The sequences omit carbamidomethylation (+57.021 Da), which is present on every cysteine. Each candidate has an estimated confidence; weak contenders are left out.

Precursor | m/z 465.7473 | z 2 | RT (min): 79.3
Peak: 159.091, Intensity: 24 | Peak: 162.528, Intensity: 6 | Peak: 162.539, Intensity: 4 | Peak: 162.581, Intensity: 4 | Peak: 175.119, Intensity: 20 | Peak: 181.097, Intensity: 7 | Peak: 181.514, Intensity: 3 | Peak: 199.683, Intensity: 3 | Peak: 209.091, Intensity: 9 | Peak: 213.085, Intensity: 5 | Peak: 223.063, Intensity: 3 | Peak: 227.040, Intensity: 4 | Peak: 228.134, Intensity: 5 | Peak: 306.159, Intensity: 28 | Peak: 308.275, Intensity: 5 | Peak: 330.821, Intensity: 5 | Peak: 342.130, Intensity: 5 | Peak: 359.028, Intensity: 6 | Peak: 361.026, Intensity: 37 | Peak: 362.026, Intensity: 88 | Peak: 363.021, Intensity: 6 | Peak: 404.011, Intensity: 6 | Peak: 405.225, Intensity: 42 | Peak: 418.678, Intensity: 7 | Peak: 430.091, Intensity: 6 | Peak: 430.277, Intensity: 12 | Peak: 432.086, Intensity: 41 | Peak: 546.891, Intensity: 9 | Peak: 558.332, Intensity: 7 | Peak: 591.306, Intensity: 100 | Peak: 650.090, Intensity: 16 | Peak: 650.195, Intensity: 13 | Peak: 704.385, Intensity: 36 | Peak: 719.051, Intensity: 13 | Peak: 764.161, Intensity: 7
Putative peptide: EPIWVMR (98%)
Mods: none
Molecular formula: C43H67N11O10S
Calculated mass: 929.4793 Da
Mass error: +0.8 ppm
Share of listed intensity explained: 44%
Bond coverage: 5 of 6
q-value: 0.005
Measured neutral mass: 929.480 Da
Residues whose order the peaks leave open: E1-P2
Ions assigned:
- y1, 175.12
- y2, 306.16
- y3, 405.23
- y4, 591.31
- y5, 704.39
- b2-18, 209.09
- W immonium, 159.09

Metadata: Species sampled: Carassius carassius. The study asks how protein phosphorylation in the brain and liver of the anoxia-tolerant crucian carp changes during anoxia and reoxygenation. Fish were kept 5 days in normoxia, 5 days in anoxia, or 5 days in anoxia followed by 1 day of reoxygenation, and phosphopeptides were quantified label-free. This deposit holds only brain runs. Digestion: trypsin. The instrument used was Q Exactive.